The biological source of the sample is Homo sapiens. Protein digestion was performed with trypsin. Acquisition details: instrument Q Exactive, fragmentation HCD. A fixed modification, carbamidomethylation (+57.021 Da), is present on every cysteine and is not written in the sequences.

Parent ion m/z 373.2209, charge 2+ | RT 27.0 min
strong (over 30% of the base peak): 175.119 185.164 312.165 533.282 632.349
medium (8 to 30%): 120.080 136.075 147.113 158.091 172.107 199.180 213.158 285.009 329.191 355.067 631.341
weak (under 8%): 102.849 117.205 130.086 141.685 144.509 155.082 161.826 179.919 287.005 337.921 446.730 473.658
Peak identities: {"y5": 533.282, "a2": 185.164, "y3-NH3": 312.165, "y6": 632.349, "y1": 175.119, "imm. F": 120.080, "b2": 213.158, "y3": 329.191, "y1-NH3": 158.091, "internal PG": 155.082}
Rank 1: IVGFPGR (highly likely)
Monoisotopic mass: 744.4283 Da; Bonds covered: 4 of 6; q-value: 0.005